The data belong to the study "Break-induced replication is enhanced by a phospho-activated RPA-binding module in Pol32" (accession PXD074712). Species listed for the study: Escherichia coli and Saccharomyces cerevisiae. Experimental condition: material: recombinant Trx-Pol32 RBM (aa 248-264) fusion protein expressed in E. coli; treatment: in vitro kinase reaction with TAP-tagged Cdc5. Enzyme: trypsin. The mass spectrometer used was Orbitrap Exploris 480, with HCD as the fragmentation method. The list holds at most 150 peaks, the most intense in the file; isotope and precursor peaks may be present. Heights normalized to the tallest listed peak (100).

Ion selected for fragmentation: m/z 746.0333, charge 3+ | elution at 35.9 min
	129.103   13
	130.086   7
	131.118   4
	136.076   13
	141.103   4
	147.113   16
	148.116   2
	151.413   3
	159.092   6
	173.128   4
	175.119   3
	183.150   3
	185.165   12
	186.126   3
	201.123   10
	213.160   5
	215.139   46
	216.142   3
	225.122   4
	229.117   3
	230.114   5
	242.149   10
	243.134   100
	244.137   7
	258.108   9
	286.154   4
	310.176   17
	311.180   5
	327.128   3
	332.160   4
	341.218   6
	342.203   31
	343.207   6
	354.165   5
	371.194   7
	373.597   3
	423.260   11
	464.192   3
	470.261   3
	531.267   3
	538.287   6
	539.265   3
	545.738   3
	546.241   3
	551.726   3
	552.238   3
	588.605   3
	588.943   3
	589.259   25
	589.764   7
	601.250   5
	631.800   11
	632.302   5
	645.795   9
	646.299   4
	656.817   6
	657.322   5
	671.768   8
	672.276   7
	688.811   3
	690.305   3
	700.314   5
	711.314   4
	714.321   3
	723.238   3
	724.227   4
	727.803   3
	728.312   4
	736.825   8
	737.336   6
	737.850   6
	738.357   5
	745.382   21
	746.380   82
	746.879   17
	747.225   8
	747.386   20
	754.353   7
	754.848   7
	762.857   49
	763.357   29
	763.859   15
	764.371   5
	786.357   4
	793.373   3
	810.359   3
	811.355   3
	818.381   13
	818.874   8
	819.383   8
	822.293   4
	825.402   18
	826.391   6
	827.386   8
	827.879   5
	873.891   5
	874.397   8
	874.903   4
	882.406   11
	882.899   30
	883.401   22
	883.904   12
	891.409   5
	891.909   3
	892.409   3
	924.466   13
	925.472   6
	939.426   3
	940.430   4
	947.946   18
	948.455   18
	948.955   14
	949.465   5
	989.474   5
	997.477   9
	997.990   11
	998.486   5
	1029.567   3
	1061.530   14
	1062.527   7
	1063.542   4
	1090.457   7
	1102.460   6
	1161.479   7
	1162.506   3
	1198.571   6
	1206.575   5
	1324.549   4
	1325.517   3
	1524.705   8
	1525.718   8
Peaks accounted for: 243.134 b2, 762.857 y13 2+, 215.139 a2, 342.203 b3, 882.899 y15-NH3 2+, 763.357 y13 2+ M+1, 883.401 y15-NH3 2+ M+1, 825.402 y7, 947.946 y16 2+, 948.455 y16 2+ M+1, 310.176 y2, 147.113 y1, 763.859 y13 2+ M+2, 948.955 y16 2+ M+2, 1061.530 y9, 136.076 immonium Y, 129.103 y1-H2O, 924.466 b8, 185.165 VL-CO internal, 883.904 y15-NH3 2+ M+2, 423.260 y3, 882.406 y15-H2O 2+, 242.149 LQ internal, 201.123 EV-CO internal, 258.108 QE internal, 997.477 y17 2+, 1524.705 y13, 1525.718 y13 M+1, 827.386 y14 2+, 371.194 LQE internal, 244.137 b2 M+1, 1062.527 y9 M+1, 130.086 y1-NH3, 341.218 VLQ internal, 656.817 b11 2+, 925.472 b8 M+1, 538.287 y4, 343.207 b3 M+1, 213.160 VL internal, 230.114 QE-CO internal, 700.314 PDNHHV internal, 601.250 PDNHH internal, 632.302 y16 3+, 891.409 y15 2+, 657.322 b11 2+ M+1, 311.180 y2 M+1, 225.122 b2-H2O, 891.909 y15 2+ M+1, 470.261 EVLQ internal, 531.267 y9 2+, 892.409 y15 2+ M+2, 229.117 EV internal, 216.142 a2 M+1, 327.128 PDN internal, 464.192 PDNH internal, 148.116 y1 M+1
Hits:
1. LEVLQEPDNHHVSAEDLYK: high, 99%
Modifications: none | Molecular formula: C98H150N26O34 | Bond coverage: 13 of 18 | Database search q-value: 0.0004 | Protein: Ferric uptake regulation protein (fur, P0A9B1) | Protein positions: 23-41 | Species: Escherichia coli | Order taken from the database: L1-E2, P7-D8, N9-H10, S13-E15